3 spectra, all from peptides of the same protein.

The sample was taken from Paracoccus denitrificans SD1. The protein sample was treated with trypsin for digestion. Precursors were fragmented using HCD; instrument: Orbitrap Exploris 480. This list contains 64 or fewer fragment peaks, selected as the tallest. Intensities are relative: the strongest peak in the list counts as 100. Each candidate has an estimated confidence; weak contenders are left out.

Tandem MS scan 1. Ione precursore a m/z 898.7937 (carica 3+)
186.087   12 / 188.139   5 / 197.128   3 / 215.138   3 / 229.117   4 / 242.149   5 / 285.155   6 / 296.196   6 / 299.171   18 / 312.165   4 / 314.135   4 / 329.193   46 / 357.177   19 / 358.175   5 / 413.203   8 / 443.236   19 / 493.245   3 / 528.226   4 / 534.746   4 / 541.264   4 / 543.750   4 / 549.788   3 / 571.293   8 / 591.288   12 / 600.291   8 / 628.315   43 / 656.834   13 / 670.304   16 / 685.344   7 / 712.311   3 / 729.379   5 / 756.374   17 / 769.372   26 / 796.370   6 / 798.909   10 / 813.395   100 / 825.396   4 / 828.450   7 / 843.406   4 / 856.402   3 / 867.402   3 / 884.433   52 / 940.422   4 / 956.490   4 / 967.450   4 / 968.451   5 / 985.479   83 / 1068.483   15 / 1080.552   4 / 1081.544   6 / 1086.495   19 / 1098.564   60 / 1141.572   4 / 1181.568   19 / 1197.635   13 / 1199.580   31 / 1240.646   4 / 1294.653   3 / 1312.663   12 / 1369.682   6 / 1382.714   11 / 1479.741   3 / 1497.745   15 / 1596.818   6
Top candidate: AGIDPSEVSETILGQVLTAGQGQNPGR
Estimated confidence: near certain, 99%
Lower-ranked matches: -
Matched peaks:
329.193	y3
443.236	y4
571.293	y5
628.315	y6
756.374	y7
813.395	y8
884.433	y9
985.479	y10
493.245	y10++
1098.564	y11
549.788	y11++
1197.635	y12
1382.714	y14
242.149	b3
357.177	b4
541.264	b6
670.304	b7
769.372	b8
856.402	b9
1086.495	b11
1199.580	b12
1312.663	b13
1369.682	b14
1497.745	b15
1596.818	b16
312.165	y3-NH3
796.370	y8-NH3
867.402	y9-NH3
968.451	y10-NH3
1080.552	y11-H2O
1081.544	y11-NH3
1068.483	b11-H2O
1181.568	b12-H2O
1294.653	b13-H2O
1479.741	b15-H2O
186.087	internal GQ
197.128	internal TI-H2O
215.138	internal TI
229.117	internal ID
285.155	internal GQV
299.171	internal LGQ
314.135	internal PSE
358.175	internal TAGQ
413.203	internal IDPS

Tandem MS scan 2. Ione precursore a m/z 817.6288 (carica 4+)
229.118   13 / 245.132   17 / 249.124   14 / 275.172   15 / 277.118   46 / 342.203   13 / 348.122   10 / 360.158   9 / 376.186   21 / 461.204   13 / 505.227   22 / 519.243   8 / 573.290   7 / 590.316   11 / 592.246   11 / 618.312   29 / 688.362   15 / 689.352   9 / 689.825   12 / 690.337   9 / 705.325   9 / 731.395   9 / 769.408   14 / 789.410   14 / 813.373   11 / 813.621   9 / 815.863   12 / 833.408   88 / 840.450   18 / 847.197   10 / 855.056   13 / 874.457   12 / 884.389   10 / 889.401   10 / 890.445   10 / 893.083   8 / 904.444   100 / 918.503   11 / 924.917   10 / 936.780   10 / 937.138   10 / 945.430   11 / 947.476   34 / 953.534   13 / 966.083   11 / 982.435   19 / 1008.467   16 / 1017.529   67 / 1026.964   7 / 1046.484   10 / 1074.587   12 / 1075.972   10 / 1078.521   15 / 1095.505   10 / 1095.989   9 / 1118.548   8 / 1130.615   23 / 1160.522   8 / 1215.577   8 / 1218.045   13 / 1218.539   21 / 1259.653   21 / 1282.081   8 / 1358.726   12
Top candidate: MLDTMIKDGLWDAFHDYHMGTTAENVAGK
Estimated confidence: near certain, 99%
Lower-ranked matches: -
Matched peaks:
275.172	y3
688.362	y7
789.410	y8
890.445	y9
947.476	y10
1078.521	y11
1215.577	y12
689.825	y13++
815.863	y15++
889.401	y16++
924.917	y17++
982.435	y18++
1160.522	y21++
1218.045	y22++
1282.081	y23++
855.056	y23+++
1008.467	y27+++
245.132	b2
360.158	b3
461.204	b4
592.246	b5
705.325	b6
1118.548	b10
945.430	b16++
1026.964	b17++
1095.505	b18++
884.389	b23+++
813.373	parent-NH3++++
348.122	internal DTM
813.621	parent-NH3++++ isotope
1218.539	y22++ isotope
Probably mixed in: FEVELIAPIAM(ox)EEK [z=2] - b2 277.118, b3 376.186, b4 505.227, b5 618.312, b6 731.395, y7 833.408, y8 904.444, y9 1017.529, y10 1130.615, y11 1259.653, y12 1358.726

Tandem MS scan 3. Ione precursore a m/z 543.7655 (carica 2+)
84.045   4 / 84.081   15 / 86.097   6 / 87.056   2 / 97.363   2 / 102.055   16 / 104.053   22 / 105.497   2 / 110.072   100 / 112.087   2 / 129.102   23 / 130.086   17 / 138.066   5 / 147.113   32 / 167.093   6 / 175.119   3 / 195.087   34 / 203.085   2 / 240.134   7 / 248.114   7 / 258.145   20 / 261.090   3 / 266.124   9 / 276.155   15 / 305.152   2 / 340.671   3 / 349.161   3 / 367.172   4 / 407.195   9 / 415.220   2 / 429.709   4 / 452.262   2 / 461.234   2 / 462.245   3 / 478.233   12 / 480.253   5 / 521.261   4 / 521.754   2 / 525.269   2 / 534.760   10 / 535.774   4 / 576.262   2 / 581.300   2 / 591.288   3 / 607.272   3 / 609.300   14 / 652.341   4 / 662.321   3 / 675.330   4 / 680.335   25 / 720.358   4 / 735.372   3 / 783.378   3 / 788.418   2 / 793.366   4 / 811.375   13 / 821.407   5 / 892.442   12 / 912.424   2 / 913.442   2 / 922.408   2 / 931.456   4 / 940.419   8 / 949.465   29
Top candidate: HGATLEAMEK
Estimated confidence: near certain, 99%
Lower-ranked matches: -
Matched peaks:
147.113	y1
276.155	y2
407.195	y3
478.233	y4
607.272	y5
720.358	y6
821.407	y7
892.442	y8
949.465	y9
195.087	b2
266.124	b3
367.172	b4
480.253	b5
609.300	b6
305.152	b6++
680.335	b7
340.671	b7++
811.375	b8
940.419	b9
129.102	y1-H2O
130.086	y1-NH3
258.145	y2-H2O
931.456	y9-H2O
248.114	b3-H2O
349.161	b4-H2O
462.245	b5-H2O
591.288	b6-H2O
662.321	b7-H2O
793.366	b8-H2O
922.408	b9-H2O
167.093	a2
452.262	a5
581.300	a6
652.341	a7
783.378	a8
912.424	a9
534.760	parent-H2O++
203.085	internal AM
261.090	internal ME
415.220	internal ATLE
84.045	immonium E-H2O
84.081	immonium K-NH3
86.097	immonium L/I
102.055	immonium E
104.053	immonium M
110.072	immonium H

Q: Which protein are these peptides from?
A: Acetyl-CoA acetyltransferase (Pden_2026, A1B3M4).

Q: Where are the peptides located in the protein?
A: AGIDPSEVSETILGQVLTAGQGQNPGR (41-67), MLDTMIKDGLWDAFHDYHMGTTAENVAGK (138-166), HGATLEAMEK (220-229).

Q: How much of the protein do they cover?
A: Residues covered: 66; residues in the protein: 391; coverage: 17%.